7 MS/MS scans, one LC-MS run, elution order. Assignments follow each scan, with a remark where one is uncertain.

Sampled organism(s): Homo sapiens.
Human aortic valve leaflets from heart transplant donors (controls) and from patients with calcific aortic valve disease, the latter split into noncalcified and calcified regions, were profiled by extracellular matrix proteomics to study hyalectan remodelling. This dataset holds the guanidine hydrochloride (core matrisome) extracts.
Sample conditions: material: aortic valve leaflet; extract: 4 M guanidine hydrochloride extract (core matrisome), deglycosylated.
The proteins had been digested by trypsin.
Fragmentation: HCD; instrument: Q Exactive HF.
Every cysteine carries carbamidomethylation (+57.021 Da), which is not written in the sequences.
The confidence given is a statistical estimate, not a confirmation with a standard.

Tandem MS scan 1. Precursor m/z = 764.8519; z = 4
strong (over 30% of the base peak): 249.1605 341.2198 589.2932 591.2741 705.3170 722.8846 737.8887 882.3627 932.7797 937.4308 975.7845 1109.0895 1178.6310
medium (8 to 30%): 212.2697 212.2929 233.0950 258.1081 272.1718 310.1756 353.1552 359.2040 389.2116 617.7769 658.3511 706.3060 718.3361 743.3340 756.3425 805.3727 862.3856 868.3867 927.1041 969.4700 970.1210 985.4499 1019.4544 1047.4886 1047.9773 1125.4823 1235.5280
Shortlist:
1. MELERPGGN[+0.9840]EITRGGSTSYGTGSETESPR	fair
Peak assignments:
- 233.0950: a2
- 272.1718: y2
- 359.2040: y3
- 589.2932: y5
- 718.3361: y6
- 805.3727: y7
- 862.3856: y8
- 932.7797: y27^3+
- 937.4308: b18^2+
- 975.7845: y28^3+
- 985.4499: b9
- 1047.4886: b20^2+

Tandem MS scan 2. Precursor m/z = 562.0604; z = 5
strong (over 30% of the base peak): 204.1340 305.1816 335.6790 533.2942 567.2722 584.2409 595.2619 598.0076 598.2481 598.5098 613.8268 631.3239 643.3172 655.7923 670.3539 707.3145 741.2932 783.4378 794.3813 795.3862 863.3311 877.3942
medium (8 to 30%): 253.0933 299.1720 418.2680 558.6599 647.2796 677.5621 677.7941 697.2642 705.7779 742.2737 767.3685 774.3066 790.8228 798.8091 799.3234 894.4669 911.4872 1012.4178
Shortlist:
1. VAQLEAQCQEPCKDTVQIHDITGK + a calcium ion in place of two protons (+37.947 Da) (site open)	tentative
Peak assignments:
- 204.1340: y2
- 299.1720: b3
- 305.1816: y3
- 335.6790: y6^2+
- 418.2680: y4
- 533.2942: y5
- 558.6599: parent-NH3^5+
- 613.8268: y11^2+
- 670.3539: y6
- 783.4378: y7
- 790.8228: b13^2+
- 894.4669: y8-NH3
- 911.4872: y8
- 1012.4178: b17^2+

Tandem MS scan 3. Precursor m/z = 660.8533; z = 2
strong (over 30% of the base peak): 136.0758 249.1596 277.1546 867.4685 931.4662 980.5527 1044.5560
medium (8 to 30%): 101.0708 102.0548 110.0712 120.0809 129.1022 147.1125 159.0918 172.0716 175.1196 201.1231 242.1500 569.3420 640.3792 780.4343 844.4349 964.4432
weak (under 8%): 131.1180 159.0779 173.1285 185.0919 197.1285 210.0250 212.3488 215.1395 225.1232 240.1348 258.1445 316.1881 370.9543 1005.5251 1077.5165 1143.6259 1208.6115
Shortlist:
1. IYISGM[+15.9949]APRPSL	firm
Peak assignments:
- 136.0758: imm Y
- 185.0919: internal PS
- 201.1231: y2-H2O
- 240.1348: internal ISG-H2O
- 249.1596: a2
- 258.1445: internal ISG
- 277.1546: b2
- 316.1881: y3
- 569.3420: y5
- 640.3792: y6
- 780.4343: y8-CH4SO
- 844.4349: y8
- 867.4685: y9-CH4SO
- 931.4662: y9
- 980.5527: y10-CH4SO
- 1005.5251: b9
- 1044.5560: y10
- 1143.6259: y11-CH4SO

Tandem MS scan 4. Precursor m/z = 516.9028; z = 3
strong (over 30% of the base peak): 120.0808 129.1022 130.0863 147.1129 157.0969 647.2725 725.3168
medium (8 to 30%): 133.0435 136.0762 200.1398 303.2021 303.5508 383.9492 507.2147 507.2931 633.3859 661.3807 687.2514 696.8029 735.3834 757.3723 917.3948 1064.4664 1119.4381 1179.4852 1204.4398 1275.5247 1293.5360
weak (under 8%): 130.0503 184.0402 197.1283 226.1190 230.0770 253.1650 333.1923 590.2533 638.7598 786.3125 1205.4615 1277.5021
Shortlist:
1. VGVNDFCPMGFGVK with a sodium ion in place of a proton (+21.982 Da) (unlocalised)	good
Peak assignments:
- 120.0808: imm F
- 129.1022: a2
- 130.0863: y1-NH3
- 133.0435: imm C(cam)
- 147.1129: y1
- 157.0969: b2
- 303.2021: y3
- 507.2147: b5
- 507.2931: y5
- 590.2533: y10^2+
- 638.7598: y11-NH3^2+
- 647.2725: y11^2+
- 696.8029: y12^2+
- 725.3168: y13^2+
- 735.3834: y7
- 1179.4852: y10
- 1275.5247: y11-H2O
- 1293.5360: y11

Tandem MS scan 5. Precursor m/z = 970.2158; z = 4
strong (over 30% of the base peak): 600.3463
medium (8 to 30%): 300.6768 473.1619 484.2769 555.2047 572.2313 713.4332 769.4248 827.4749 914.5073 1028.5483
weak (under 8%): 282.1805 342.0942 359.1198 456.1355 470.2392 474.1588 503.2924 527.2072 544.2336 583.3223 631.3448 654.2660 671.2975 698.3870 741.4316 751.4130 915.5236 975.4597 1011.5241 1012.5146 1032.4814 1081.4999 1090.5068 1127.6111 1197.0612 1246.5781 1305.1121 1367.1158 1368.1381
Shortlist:
1. DNENVVN[+0.9840]EYSSELEKHQLYIDETVNSNIPTNLR	tentative
2. DNENVVNEYSSELEKHQLYIDETVNSNIPTNLR selected as M+1	speculative
3. DNENVVNEYSSELEKHQ[+0.9840]LYIDETVNSNIPTNLR	speculative
Peak assignments, assuming the first:
- 300.6768: y5^2+
- 342.0942: b3-NH3
- 359.1198: b3
- 456.1355: b4-NH3
- 473.1619: b4
- 503.2924: y4
- 544.2336: a5
- 555.2047: b5-NH3
- 572.2313: b5
- 583.3223: y5-NH3
- 600.3463: y5
- 654.2660: b6-NH3
- 671.2975: b6
- 713.4332: y6
- 827.4749: y7
- 914.5073: y8
- 1011.5241: y9-NH3
- 1028.5483: y9
- 1127.6111: y10
- 1367.1158: b23-H2O^2+

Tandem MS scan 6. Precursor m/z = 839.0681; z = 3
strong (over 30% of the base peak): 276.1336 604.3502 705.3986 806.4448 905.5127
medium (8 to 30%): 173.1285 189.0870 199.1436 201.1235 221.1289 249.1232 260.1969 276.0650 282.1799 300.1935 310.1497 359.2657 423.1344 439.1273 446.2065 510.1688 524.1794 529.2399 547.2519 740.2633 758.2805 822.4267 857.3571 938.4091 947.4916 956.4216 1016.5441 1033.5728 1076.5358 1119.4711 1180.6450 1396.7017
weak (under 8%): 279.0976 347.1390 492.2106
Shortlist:
1. VVTFCDYAYN[+0.9840]TFQVTTGGMVLK	good
Peak assignments:
- 173.1285: internal VT-CO
- 199.1436: b2
- 201.1235: internal VT
- 221.1289: internal TF-CO
- 249.1232: internal TF
- 260.1969: y2
- 276.0650: internal CD
- 276.1336: internal FQ
- 279.0976: internal DY
- 282.1799: b3-H2O
- 300.1935: b3
- 347.1390: internal TGGM
- 359.2657: y3
- 423.1344: internal FCD
- 439.1273: internal CDY
- 492.2106: internal N[+0.9840]TFQ
- 510.1688: internal CDYA
- 524.1794: internal TFCD
- 604.3502: y6
- 705.3986: y7
- 806.4448: y8
- 905.5127: y9
- 938.4091: b8-H2O
- 956.4216: b8
- 1016.5441: y10-NH3
- 1033.5728: y10
- 1119.4711: b9
- 1180.6450: y11
- 1396.7017: y13

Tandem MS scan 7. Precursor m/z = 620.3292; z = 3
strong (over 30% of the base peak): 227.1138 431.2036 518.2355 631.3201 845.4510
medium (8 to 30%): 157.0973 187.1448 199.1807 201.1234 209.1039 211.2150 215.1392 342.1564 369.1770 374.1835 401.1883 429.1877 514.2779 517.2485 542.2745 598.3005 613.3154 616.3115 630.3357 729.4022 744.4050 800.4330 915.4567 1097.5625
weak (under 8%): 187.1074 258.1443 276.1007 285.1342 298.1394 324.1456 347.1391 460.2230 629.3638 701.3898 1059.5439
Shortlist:
1. VGLSGMAIADVTLLSGFHA	firm
Peak assignments:
- 157.0973: b2
- 187.1448: internal TL-CO
- 201.1234: internal LS
- 209.1039: y2-H2O
- 215.1392: internal TL
- 227.1138: y2
- 258.1443: internal GLS
- 276.1007: internal SGM
- 285.1342: internal FH
- 342.1564: internal GFH
- 347.1391: internal SGMA
- 374.1835: y3
- 429.1877: internal SGFH
- 431.2036: y4
- 518.2355: y5
- 598.3005: b7-H2O
- 613.3154: y6-H2O
- 616.3115: b7
- 631.3201: y6
- 729.4022: b8
- 744.4050: y7
- 800.4330: b9
- 845.4510: y8
- 915.4567: b10
- 1059.5439: y10
- 1097.5625: b12-H2O